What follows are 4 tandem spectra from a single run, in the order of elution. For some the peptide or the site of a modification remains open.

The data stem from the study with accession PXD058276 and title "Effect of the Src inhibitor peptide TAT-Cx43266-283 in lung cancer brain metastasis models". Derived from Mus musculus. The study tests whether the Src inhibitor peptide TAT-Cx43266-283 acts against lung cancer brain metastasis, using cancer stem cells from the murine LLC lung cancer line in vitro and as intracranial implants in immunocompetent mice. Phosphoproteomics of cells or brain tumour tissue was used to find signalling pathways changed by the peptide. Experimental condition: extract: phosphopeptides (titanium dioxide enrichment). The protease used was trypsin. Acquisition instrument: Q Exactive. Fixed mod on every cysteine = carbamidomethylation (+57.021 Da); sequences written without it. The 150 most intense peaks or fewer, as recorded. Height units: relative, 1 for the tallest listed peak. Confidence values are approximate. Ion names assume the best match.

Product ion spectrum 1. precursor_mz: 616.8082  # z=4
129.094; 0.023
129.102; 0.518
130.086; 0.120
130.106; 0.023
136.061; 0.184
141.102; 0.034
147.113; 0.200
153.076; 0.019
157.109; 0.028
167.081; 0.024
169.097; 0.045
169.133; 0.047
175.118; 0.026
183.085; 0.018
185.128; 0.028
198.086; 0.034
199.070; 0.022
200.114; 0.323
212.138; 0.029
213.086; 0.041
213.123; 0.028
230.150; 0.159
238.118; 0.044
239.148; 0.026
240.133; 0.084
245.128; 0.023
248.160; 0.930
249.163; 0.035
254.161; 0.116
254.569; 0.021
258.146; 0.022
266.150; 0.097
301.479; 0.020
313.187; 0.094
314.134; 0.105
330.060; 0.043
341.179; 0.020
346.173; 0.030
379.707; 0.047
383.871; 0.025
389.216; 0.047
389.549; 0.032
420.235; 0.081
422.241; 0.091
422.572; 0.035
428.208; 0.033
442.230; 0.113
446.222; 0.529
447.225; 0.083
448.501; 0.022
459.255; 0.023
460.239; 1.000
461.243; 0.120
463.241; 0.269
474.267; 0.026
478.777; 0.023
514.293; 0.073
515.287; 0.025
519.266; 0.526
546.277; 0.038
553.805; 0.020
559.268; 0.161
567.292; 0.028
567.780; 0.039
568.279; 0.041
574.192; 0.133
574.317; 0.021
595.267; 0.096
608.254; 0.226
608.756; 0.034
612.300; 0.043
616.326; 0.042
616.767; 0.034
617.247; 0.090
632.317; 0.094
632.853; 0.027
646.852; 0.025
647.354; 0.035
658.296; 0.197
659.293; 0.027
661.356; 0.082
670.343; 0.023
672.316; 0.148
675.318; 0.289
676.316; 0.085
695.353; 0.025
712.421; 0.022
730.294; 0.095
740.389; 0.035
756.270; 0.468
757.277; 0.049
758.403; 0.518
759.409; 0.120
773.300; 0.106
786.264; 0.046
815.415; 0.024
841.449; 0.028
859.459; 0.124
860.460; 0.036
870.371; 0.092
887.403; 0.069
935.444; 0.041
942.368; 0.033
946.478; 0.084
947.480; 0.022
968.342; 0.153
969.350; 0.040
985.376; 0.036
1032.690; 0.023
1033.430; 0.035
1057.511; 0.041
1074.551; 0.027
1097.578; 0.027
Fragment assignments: y1 +K at 147.113; y4 +PSD at 446.222; y5 +K at 574.317; y6 +S at 661.356; y7 +P at 758.403; y9 +ST at 946.478; y10 +Q at 1074.551; b2 +KE at 258.146; b4 +QK at 514.293; b6²⁺ +PF at 379.707; b7 +T at 859.459; y1-H2O at 129.102; y1-NH3 at 130.086; y4-H2O at 428.208; y7-H2O at 740.389; y10-NH3 at 1057.511; y13-H3PO4²⁺ at 670.343; b2-H2O at 240.133; b7-H2O at 841.449; b12-H3PO4²⁺ at 646.852; a2 at 230.150; parent-H2O⁴⁺ at 612.300; int PSK at 313.187; int PFT at 346.173; int KPFT at 474.267; y1-H2O isotope at 130.106; y4 isotope at 447.225; b12-H3PO4²⁺ isotope at 647.354; y7 isotope at 759.409; b7 isotope at 860.460; y9 isotope at 947.480
ID: KEQKPFTPAS[Phospho]PVQSTPSKPSDK [0.85]; or KEQKPFT[Phospho]PASPVQSTPSKPSDK [0.15]
The peaks do not settle the modification site.
Mass error: -0.4 ppm | Precursor neutral mass: 2463.204 Da

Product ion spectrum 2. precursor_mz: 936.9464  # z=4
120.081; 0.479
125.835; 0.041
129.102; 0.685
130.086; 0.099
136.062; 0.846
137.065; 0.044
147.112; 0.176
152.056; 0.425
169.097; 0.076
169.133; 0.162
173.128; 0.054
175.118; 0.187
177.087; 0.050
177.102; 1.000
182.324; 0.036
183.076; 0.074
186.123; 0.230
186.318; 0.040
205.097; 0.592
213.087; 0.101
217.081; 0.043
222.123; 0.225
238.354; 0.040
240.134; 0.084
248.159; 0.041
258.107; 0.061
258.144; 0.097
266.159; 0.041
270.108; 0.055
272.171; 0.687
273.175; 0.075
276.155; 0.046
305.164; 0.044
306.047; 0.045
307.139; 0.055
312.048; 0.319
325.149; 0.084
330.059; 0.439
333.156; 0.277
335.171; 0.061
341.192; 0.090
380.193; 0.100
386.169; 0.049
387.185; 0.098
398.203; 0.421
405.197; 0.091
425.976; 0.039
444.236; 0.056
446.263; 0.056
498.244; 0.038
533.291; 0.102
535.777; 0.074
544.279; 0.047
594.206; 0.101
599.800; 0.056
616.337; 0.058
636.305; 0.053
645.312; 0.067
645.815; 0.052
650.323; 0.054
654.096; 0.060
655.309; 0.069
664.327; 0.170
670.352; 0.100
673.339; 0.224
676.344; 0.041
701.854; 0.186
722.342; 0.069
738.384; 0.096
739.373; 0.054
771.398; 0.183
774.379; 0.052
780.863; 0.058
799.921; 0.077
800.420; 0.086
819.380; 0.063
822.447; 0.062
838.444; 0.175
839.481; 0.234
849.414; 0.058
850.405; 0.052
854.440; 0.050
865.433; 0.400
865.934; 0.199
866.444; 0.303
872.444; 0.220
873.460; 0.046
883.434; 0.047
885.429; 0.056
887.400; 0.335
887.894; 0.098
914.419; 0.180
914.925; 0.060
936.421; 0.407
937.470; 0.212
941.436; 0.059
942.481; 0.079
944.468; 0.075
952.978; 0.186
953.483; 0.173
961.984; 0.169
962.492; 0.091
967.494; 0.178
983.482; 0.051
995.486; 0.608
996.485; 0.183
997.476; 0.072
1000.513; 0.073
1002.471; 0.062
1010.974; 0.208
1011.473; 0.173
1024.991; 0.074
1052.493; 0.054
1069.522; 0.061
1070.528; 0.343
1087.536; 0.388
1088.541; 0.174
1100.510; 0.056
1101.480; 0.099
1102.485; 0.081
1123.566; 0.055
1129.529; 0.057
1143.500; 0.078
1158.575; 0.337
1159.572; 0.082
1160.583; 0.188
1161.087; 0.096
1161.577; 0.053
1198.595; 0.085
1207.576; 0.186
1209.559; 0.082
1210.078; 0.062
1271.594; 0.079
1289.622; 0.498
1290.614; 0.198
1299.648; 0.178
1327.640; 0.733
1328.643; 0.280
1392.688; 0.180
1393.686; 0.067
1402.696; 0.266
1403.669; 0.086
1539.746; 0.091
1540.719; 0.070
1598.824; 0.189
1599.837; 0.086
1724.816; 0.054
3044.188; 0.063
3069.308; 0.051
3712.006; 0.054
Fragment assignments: y1 +K at 147.112; y2 +E at 276.155; y3 +E at 405.197; y4 +K at 533.291; y5 +H at 670.352; y6 +T at 771.398; y7 +T at 872.444; y8 +Q at 1000.513; y9 +S at 1087.536; y9²⁺ at 544.279; y10 +A at 1158.575; y11 +M at 1289.622; y11²⁺ at 645.312; y12 +I at 1402.696; y12²⁺ at 701.854; y14 +PV at 1598.824; y14²⁺ at 799.921; y18²⁺ at 1010.974; y22²⁺ at 1209.559; b2 +GF at 205.097; b3 +Q at 333.156; b6 +PSR at 673.339; b9 +PTA at 942.481; b10 +Q at 1070.528; b10²⁺ at 535.777; b11 +Q at 1198.595; b11²⁺ at 599.800; b12 +E at 1327.640; b12²⁺ at 664.327; b16 at 1724.816; b23³⁺ at 819.380; y1-H2O at 129.102; y1-NH3 at 130.086; y2-H2O at 258.144; y3-H2O at 387.185; y7-H2O at 854.440; y8-NH3 at 983.482; y9-H2O at 1069.522; y11-H2O at 1271.594; y11-H2O²⁺ at 636.305; y18-H3PO4²⁺ at 961.984; y18-NH3²⁺ at 1002.471; y22-H3PO4²⁺ at 1160.583; b12-H2O²⁺ at 655.309; b20-H3PO4²⁺ at 1024.991; a2 at 177.102; a3 at 305.164; a12 at 1299.648; int PA at 169.097; int GK at 186.123; int PD at 213.087; int QE at 258.107; int HK at 266.159; int PDG at 270.108; int PSR at 341.192; int QQE at 386.169; int PTAQ at 398.203; imm(F) at 120.081; y11²⁺ isotope at 645.815; y14²⁺ isotope at 800.420; y18-H3PO4²⁺ isotope at 962.492; y18²⁺ isotope at 1011.473; y9 isotope at 1088.541; y10 isotope at 1159.572; y22-H3PO4²⁺ isotope at 1161.087; y11 isotope at 1290.614; b12 isotope at 1328.643; y14 isotope at 1599.837
ID: GFQPSRPTAQQEPDGKPASS[Phospho]PVIMASQTTHKEEK [0.80]; or GFQPSRPTAQQEPDGKPAS[Phospho]SPVIMASQTTHKEEK [0.20]
The peaks do not settle the modification site.
Precursor neutral mass: 3743.756 Da

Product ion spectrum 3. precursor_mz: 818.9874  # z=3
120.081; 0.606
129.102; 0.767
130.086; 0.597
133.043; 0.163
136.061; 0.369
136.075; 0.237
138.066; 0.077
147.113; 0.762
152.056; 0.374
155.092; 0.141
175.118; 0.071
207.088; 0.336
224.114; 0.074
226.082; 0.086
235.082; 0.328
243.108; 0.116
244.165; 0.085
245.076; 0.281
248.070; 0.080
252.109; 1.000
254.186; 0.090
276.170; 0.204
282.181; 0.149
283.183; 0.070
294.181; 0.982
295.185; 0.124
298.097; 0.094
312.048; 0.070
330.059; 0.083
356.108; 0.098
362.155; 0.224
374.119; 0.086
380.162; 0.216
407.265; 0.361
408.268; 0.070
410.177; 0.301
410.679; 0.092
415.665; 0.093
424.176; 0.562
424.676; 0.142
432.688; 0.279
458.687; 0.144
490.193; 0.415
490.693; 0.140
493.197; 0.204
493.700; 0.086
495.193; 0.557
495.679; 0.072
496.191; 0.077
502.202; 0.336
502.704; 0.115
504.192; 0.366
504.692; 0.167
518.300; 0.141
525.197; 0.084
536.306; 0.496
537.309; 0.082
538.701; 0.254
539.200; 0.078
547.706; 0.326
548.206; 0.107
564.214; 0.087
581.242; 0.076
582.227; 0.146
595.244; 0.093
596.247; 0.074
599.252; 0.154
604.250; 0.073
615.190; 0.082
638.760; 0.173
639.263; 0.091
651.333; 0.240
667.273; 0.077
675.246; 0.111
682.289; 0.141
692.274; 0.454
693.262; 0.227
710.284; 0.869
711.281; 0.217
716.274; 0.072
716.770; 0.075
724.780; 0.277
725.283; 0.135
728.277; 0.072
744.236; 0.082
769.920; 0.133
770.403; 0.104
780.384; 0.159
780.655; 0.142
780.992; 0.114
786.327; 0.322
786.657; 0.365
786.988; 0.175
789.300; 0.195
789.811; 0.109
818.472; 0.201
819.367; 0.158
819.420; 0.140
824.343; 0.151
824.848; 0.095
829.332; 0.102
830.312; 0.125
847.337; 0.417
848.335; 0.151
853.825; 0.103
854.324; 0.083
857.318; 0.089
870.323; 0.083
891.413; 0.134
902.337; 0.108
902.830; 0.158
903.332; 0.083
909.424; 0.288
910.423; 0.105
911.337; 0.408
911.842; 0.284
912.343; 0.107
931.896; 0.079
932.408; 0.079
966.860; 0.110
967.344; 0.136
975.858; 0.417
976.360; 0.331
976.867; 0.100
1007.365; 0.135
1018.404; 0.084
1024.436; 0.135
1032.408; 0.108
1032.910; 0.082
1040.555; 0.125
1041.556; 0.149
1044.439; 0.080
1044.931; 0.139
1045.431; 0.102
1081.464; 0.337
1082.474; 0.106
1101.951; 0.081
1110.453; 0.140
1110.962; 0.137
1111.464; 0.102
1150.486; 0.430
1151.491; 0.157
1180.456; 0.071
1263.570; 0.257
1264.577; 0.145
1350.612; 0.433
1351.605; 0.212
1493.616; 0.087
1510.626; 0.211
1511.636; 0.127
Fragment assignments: y1 +K at 147.113; y2 +F at 294.181; y3 +L at 407.265; y4 +E at 536.306; y5 +D at 651.333; y6 +E at 780.384; y7 +E at 909.424; y8 +D at 1024.436; y9 +G at 1081.464; b2 +HN at 252.109; b3 +Q at 380.162; b4 +D at 495.193; b5 +S at 582.227; b6 +Q at 710.284; b7 +H at 847.337; b7²⁺ at 424.176; b8 +C at 1007.365; b8²⁺ at 504.192; b9²⁺ +S at 547.706; b10²⁺ +L at 604.250; y1-H2O at 129.102; y1-NH3 at 130.086; y2-H2O at 276.170; y4-H2O at 518.300; y7-H2O at 891.413; y10-H3PO4 at 1150.486; y11-H3PO4 at 1263.570; y12-H3PO4 at 1350.612; y12-NH3²⁺ at 716.274; y13-H3PO4 at 1510.626; y14-H3PO4²⁺ at 824.343; y16-H3PO4²⁺ at 931.896; y19-H3PO4²⁺ at 1110.453; b2-NH3 at 235.082; b3-H2O at 362.155; b5-H2O at 564.214; b6-H2O at 692.274; b6-NH3 at 693.262; b7-H2O at 829.332; b7-NH3 at 830.312; b7-NH3²⁺ at 415.665; b8-NH3²⁺ at 495.679; b9-H2O²⁺ at 538.701; b10-H2O²⁺ at 595.244; b11-H3PO4²⁺ at 638.760; b12-H3PO4²⁺ at 667.273; b13-H3PO4²⁺ at 724.780; b14-H3PO4²⁺ at 789.300; b15-H3PO4²⁺ at 853.825; b16-H3PO4²⁺ at 911.337; b17-H3PO4²⁺ at 975.858; b18-H3PO4²⁺ at 1032.408; a2 at 224.114; a6 at 682.289; parent-H3PO4³⁺ at 786.327; int NQ at 243.108; int DE at 245.076; int CS at 248.070; int HC at 298.097; int DEE-H2O at 356.108; int DEE at 374.119; imm(F) at 120.081; imm(C(cam)) at 133.043; y2 isotope at 295.185; y3 isotope at 408.268; b7²⁺ isotope at 424.676; b8²⁺ isotope at 504.692; y4 isotope at 537.309; b9-H2O²⁺ isotope at 539.200; b9²⁺ isotope at 548.206; b11-H3PO4²⁺ isotope at 639.263; b6 isotope at 711.281; y12-NH3²⁺ isotope at 716.770; b13-H3PO4²⁺ isotope at 725.283; parent-H3PO4³⁺ isotope at 786.657; parent-H3PO4³⁺ 2nd isotope at 786.988; y14-H3PO4²⁺ isotope at 824.848; b7 isotope at 848.335; b15-H3PO4²⁺ isotope at 854.324; y7 isotope at 910.423; b16-H3PO4²⁺ isotope at 911.842; b16-H3PO4²⁺ 2nd isotope at 912.343; b17-H3PO4²⁺ isotope at 976.360; b17-H3PO4²⁺ 2nd isotope at 976.867; b18-H3PO4²⁺ isotope at 1032.910; y9 isotope at 1082.474; y19-H3PO4²⁺ isotope at 1110.962; y19-H3PO4²⁺ 2nd isotope at 1111.464; y10-H3PO4 isotope at 1151.491; y11-H3PO4 isotope at 1264.577; y12-H3PO4 isotope at 1351.605; y13-H3PO4 isotope at 1511.636
ID: HNQDSQHCSLS[Phospho]GDEEDELFK [0.90]; or HNQDSQHCS[Phospho]LSGDEEDELFK [0.10]
The peaks do not settle the modification site.
Mass error: -1.1 ppm | Precursor neutral mass: 2453.940 Da

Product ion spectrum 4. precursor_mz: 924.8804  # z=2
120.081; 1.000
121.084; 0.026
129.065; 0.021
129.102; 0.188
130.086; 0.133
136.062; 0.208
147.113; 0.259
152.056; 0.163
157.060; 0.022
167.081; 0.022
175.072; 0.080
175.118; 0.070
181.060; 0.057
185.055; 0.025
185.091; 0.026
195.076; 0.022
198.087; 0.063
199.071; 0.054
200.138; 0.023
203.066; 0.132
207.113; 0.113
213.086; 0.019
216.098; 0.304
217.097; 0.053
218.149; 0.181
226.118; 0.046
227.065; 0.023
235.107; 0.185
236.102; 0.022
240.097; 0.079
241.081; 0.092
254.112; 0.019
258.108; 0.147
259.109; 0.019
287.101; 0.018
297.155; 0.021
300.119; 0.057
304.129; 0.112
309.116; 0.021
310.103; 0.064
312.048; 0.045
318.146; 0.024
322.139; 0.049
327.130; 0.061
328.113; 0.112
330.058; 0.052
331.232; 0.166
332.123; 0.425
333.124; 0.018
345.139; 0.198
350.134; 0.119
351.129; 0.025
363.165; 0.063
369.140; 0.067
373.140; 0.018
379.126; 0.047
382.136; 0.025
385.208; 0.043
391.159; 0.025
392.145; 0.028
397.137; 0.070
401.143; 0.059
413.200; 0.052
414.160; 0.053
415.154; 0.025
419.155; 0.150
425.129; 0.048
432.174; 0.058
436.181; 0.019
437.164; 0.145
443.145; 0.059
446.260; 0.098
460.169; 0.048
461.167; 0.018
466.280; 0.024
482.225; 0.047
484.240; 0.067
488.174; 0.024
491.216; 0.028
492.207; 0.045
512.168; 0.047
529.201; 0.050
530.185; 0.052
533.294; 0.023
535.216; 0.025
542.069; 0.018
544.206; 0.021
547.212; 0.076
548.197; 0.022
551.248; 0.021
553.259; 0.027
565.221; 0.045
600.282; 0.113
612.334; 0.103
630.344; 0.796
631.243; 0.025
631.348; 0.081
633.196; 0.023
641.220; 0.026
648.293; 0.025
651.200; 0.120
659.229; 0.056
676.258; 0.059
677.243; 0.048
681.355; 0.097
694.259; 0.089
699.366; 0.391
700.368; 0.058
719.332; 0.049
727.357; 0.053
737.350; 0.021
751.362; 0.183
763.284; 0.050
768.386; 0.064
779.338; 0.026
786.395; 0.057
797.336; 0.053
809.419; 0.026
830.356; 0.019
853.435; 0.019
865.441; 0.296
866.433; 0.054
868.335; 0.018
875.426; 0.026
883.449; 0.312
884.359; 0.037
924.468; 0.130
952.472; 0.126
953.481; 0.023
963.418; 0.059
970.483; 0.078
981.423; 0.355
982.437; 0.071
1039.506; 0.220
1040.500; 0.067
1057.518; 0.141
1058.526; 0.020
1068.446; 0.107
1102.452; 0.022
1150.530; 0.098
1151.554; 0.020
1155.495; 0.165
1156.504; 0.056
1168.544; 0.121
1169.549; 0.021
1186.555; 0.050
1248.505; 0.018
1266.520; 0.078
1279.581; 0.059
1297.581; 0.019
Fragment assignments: y1 +K at 147.113; y2 +A at 218.149; y3 +L at 331.232; y4 +D at 446.260; y5 +S at 533.294; y6 +P at 630.344; y7 +S[Phospho] at 797.336; y8 +S at 884.359; y9 +P at 981.423; y9²⁺ at 491.216; y10 +S at 1068.446; y11 +S at 1155.495; b2 +DS at 203.066; b3 +F at 350.134; b4 +S at 437.164; b5 +Q at 565.221; b6 +E at 694.259; b8 +SS at 868.335; y1-H2O at 129.102; y1-NH3 at 130.086; y2-H2O at 200.138; y6-H2O at 612.334; y7-H3PO4 at 699.366; y7-H2O at 779.338; y8-H3PO4 at 786.395; y9-H3PO4 at 883.449; y9-H2O at 963.418; y10-H3PO4 at 970.483; y11-H3PO4 at 1057.518; y12-H3PO4 at 1186.555; y12-H2O at 1266.520; b2-H2O at 185.055; b3-H2O at 332.123; b4-H2O at 419.155; b5-H2O at 547.212; b5-NH3 at 548.197; b6-H2O at 676.258; b6-NH3 at 677.243; b7-H2O at 763.284; a2 at 175.072; a3 at 322.139; int SP-H2O at 167.081; int SP at 185.091; int SQ-H2O at 198.087; int SF-CO at 207.113; int SQ at 216.098; int SF-H2O at 217.097; int SF at 235.107; int QE-H2O at 240.097; int QE at 258.108; int PSD at 300.119; int SQE-H2O at 327.130; int SQE at 345.139; int FSQ at 363.165; int PSDL at 413.200; int PSDLA at 484.240; int FSQE at 492.207; int PSS[Phospho]PSD at 651.200; imm(F) at 120.081; imm(F) isotope at 121.084; int QE isotope at 259.109; b3-H2O isotope at 333.124; y6 isotope at 631.348; y7-H3PO4 isotope at 700.368; y11-H3PO4 isotope at 1058.526; y11 isotope at 1156.504
ID: DSFSQESSPSS[Phospho]PSDLAK [0.98]
Mass error: +0.0 ppm | Precursor neutral mass: 1847.746 Da